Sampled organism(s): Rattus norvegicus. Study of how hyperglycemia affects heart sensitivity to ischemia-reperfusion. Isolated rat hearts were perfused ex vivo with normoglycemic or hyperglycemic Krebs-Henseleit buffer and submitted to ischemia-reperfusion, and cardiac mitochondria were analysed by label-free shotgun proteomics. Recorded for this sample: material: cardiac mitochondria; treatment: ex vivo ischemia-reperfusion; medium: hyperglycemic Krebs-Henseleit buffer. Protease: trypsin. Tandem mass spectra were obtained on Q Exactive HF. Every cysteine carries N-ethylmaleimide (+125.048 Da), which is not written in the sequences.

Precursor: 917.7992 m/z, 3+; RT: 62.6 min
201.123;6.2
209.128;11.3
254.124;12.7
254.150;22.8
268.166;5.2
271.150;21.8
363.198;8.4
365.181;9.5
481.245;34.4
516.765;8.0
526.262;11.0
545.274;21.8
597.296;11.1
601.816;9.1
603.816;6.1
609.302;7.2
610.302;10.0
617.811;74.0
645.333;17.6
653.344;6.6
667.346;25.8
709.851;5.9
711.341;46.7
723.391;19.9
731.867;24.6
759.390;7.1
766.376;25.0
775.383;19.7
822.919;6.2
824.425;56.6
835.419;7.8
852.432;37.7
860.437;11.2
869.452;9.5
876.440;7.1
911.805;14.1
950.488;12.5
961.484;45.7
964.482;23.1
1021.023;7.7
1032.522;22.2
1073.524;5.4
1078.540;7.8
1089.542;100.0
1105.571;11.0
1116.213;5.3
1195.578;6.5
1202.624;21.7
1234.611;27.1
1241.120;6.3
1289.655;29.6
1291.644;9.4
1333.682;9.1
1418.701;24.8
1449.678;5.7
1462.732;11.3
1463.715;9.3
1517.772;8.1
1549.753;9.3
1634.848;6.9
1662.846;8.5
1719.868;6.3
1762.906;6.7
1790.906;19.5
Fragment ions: 481.25 [y7 2+], 526.26 [b9 2+], 601.82 [y9 2+], 645.33 [y10 2+], 731.87 [b12 2+], 766.38 [b13-H2O 2+], 775.38 [b13 2+], 911.81 [parent-H2O 3+], 961.48 [y7], 964.48 [b8], 1202.62 [y9], 1289.66 [y10], 1462.73 [b12], 1549.75 [b13], 1762.91 [a15], 1790.91 [b15]
Putative IDs:
1) NKNNNNKHSKPWSQLCILQGFR [low]